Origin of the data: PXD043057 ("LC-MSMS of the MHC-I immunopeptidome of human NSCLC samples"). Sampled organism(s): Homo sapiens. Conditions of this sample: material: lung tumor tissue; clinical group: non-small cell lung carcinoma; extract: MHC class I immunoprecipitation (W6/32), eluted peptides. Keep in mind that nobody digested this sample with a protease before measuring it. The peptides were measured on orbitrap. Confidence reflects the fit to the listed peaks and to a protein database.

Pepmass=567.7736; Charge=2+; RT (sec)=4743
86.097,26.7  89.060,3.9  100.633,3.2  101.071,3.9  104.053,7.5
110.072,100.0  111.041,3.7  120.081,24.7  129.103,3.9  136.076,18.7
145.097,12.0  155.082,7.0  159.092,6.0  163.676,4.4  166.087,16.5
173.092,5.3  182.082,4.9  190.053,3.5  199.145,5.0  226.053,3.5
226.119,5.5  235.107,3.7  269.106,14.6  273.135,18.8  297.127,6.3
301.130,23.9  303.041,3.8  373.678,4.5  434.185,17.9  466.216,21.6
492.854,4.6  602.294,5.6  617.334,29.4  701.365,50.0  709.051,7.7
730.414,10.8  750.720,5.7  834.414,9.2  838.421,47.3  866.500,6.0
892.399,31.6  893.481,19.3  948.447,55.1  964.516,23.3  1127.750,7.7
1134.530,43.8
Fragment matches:
* 86.097 = immonium L/I
* 104.053 = immonium M
* 110.072 = immonium H
* 120.081 = immonium F
* 136.076 = immonium Y
* 166.087 = y1
* 269.106 = internal-HM
* 273.135 = a2
* 297.127 = y2
* 301.130 = b2
* 434.185 = y3
* 602.294 = b5
* 701.365 = b6
* 834.414 = y7
* 838.421 = b7
Assignment: HYSTLVHMF (99%)
Molecular formula: C53H75N13O13S | Monoisotopic mass: 1133.5328 Da | Precursor error: -0.1 ppm | Share of listed intensity explained: 52% | Bonds covered: 5 of 8 | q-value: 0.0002 | Protein match: Dynein axonemal heavy chain 11 (DNAH11, Q96DT5) | Protein positions: 591-599 | Protein's organism: Homo sapiens